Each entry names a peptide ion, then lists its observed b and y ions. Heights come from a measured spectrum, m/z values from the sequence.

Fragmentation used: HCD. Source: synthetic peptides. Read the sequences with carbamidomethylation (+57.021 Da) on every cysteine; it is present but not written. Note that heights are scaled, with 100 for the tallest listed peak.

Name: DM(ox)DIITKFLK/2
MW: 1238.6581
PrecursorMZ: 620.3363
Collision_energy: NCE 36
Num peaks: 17
147.113 35 y1
260.197 20 y2
263.070 57 b2
378.097 100 b3
407.265 36 y3
431.792 1 y7++
489.305 4 y8++
491.181 22 b4
535.360 20 y4
562.823 4 y9++
604.265 5 b5
636.408 53 y5
705.312 3 b6
749.492 74 y6
862.576 25 y7
977.603 38 y8
980.476 5 b8

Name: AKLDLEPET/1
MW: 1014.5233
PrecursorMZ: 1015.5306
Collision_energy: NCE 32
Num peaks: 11
200.139 22 b2
249.108 4 y2
313.223 11 b3
346.161 56 y3
428.250 40 b4
475.203 6 y4
541.334 22 b5
670.377 100 b6
767.430 5 b7
896.472 10 b8
944.494 2 y8

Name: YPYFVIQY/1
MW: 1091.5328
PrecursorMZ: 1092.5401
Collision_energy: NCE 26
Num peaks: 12
261.123 16 b2
310.140 11 y2
423.224 8 y3
424.187 17 b3
522.292 2 y4
571.255 41 b4
669.361 7 y5
670.324 100 b5
783.408 86 b6
832.424 2 y6
911.466 51 b7
929.477 8 y7

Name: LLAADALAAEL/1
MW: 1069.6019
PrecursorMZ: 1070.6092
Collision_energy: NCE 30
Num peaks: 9
227.175 13 b2
298.213 33 b3
369.250 28 b4
484.277 45 b5
555.314 100 b6
668.398 38 b7
739.435 23 b8
810.472 6 b9
957.525 5 y10

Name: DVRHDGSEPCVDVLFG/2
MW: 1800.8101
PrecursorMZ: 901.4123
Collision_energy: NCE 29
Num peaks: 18
215.103 1 b2
223.108 6 y2
336.192 2 y3
497.223 1 b9++
577.238 10 b10++
623.290 3 b5
626.772 9 b11++
684.286 100 b12++
733.820 61 b13++
767.343 2 b7
790.362 25 b14++
863.896 7 b15++
896.386 17 b8
906.439 2 y8
1153.469 1 b10
1252.537 2 b11
1367.564 4 b12
1466.633 2 b13

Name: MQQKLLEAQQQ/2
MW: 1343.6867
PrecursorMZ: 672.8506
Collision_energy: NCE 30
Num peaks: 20
147.076 100 y1
260.106 45 b2
275.135 42 y2
388.165 19 b3
403.194 7 y3
436.239 3 b7++
471.758 9 b8++
474.231 10 y4
516.260 8 b4
535.787 12 b9++
599.816 8 b10++
603.273 3 y5
629.344 29 b5
716.357 5 y6
742.428 33 b6
871.471 25 b7
942.508 23 b8
1070.566 25 b9
1085.595 11 y9
1198.625 9 b10

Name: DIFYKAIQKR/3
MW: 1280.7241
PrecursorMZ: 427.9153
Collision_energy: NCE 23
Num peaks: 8
229.118 8 b2
372.248 4 y6++
431.272 2 y3
453.780 12 y7++
527.314 100 y8++
544.357 1 y4
615.394 3 y5
743.489 2 y6

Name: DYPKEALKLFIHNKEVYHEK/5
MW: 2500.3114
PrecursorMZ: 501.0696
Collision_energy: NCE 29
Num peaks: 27
147.113 50 y1
207.111 14 y3++
276.155 33 y2
279.098 69 b2
288.642 10 y4++
338.177 14 y5++
349.514 14 y8+++
395.200 17 y9+++
413.214 57 y3
466.745 29 y7++
481.917 14 y11+++
485.938 17 b12+++
519.612 71 y12+++
523.767 62 y8++
562.310 38 y13+++
576.278 60 y4
592.296 79 y9++
623.684 17 y15+++
648.838 48 y10++
666.698 60 y16+++
675.346 43 y5
709.397 74 y17+++
722.373 93 y11++
778.915 100 y12++
804.389 50 y6
932.484 14 y7
935.023 12 y15++

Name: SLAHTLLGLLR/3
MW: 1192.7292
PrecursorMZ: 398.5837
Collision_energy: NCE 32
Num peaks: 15
175.119 25 y1
201.123 8 b2
201.147 1 y3++
255.637 1 b5++
288.203 22 y2
401.287 10 y3
409.219 6 b4
458.309 100 y4
461.795 9 y8++
497.314 3 y9++
510.267 14 b5
571.393 31 y5
623.351 9 b6
684.477 16 y6
785.524 32 y7

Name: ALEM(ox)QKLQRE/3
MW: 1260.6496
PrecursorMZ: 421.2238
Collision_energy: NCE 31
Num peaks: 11
148.060 15 y1
185.128 25 b2
304.162 14 y2
401.233 6 y6++
432.220 32 y3
474.750 49 y7++
539.271 100 y8++
545.304 64 y4
595.814 57 y9++
673.399 29 y5
801.458 32 y6